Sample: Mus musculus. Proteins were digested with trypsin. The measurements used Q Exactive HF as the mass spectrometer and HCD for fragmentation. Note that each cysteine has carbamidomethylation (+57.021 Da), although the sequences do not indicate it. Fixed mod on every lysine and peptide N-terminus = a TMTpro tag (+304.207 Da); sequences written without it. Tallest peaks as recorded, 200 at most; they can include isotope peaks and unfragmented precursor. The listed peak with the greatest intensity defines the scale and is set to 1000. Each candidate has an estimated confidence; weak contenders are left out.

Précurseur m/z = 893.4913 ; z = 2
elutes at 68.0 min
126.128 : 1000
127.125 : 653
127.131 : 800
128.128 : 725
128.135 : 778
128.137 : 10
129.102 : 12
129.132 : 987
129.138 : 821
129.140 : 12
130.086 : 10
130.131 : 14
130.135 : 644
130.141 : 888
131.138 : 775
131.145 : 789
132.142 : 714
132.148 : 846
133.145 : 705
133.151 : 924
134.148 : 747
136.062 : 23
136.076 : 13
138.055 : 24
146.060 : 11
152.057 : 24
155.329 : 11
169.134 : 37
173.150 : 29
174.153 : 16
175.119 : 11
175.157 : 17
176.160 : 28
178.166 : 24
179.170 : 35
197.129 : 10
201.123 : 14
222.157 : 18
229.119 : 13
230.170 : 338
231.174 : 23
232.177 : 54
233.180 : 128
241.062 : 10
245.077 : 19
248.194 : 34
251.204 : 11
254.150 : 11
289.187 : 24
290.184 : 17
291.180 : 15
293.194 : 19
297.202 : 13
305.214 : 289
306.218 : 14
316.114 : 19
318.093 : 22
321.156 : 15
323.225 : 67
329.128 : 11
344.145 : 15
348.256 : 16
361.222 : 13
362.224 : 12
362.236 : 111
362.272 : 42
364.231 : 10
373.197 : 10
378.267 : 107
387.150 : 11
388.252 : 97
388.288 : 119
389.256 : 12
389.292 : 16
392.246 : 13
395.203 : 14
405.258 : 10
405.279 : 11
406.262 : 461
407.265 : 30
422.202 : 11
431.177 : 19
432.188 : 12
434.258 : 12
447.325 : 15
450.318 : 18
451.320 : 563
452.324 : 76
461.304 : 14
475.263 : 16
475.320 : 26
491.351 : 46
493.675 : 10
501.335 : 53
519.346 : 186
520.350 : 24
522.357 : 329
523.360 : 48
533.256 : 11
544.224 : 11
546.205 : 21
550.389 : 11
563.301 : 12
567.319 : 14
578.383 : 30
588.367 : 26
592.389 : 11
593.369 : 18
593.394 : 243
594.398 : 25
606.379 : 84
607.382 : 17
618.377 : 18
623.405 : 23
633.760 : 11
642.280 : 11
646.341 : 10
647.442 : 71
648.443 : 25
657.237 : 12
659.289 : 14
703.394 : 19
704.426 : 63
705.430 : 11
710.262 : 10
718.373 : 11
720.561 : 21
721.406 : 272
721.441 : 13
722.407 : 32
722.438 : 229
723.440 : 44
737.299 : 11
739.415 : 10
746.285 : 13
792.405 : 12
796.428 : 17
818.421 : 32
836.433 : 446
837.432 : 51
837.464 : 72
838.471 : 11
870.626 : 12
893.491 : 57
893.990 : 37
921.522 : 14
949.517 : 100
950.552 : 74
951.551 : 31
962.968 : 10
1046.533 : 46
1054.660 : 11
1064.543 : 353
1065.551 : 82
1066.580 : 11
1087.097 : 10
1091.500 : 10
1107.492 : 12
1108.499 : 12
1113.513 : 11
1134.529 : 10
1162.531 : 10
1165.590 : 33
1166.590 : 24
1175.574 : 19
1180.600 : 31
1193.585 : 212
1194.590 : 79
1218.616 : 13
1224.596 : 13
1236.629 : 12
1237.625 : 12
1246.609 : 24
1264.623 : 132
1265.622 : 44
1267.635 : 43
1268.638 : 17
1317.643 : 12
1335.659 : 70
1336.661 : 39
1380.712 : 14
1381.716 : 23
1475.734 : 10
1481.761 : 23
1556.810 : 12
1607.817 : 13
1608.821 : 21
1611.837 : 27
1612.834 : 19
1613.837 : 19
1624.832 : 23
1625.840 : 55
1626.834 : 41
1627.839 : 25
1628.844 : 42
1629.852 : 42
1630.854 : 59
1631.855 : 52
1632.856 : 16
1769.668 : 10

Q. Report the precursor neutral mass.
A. Neutral mass = 2 × (m/z − 1.00728) = 1784.968 Da.

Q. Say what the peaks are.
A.
  451.320 y1+
  522.357 y2+
  593.394 y3+
  722.438 y4+
  837.464 y5+
  950.552 y6+
  1180.600 y8+
  1267.635 y9+
  1380.712 y10+
  406.262 b1+
  519.346 b2+
  606.379 b3+
  721.406 b4+
  836.433 b5+
  949.517 b6+
  1064.543 b7+
  1193.585 b8+
  1264.623 b9+
  1335.659 b10+
  704.426 y4-H2O+
  501.335 b2-H2O+
  588.367 b3-H2O+
  703.394 b4-H2O+
  818.421 b5-H2O+
  1046.533 b7-H2O+
  1175.574 b8-H2O+
  1246.609 b9-H2O+
  1317.643 b10-H2O+
  378.267 a1+
  491.351 a2+
  578.383 a3+
  921.522 a6+
  1165.590 a8+
  1236.629 a9+
  893.491 p++
  201.123 int LS
  229.119 int DL
  245.077 int DE
  316.114 int DEA
  318.093 int SDD
  344.145 int DDL
  387.150 int DEAA
  431.177 int LSDD
  305.214 tag ion
  126.128 tag reporter
  127.125 tag reporter
  127.131 tag reporter
  128.128 tag reporter
  128.135 tag reporter
  128.137 tag reporter
  129.132 tag reporter
  129.138 tag reporter
  129.140 tag reporter
  130.131 tag reporter
  130.135 tag reporter
  130.141 tag reporter
  131.138 tag reporter
  131.145 tag reporter
  132.142 tag reporter
  132.148 tag reporter
  133.145 tag reporter
  133.151 tag reporter
  134.148 tag reporter
  306.218 tag ion isotope
  407.265 b1+ isotope
  452.324 y1+ isotope
  520.350 b2+ isotope
  523.360 y2+ isotope
  594.398 y3+ isotope
  607.382 b3+ isotope
  705.430 y4-H2O+ isotope
  722.407 b4+ isotope
  723.440 y4+ isotope
  837.432 b5+ isotope
  838.471 y5+ isotope
  893.990 p++ isotope
  951.551 y6+ isotope
  1065.551 b7+ isotope
  1166.590 a8+ isotope
  1194.590 b8+ isotope
  1237.625 a9+ isotope
  1265.622 b9+ isotope
  1268.638 y9+ isotope
  1336.661 b10+ isotope
  1381.716 y10+ isotope

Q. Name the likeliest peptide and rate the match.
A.
  TLSDDLDEAAK, 99%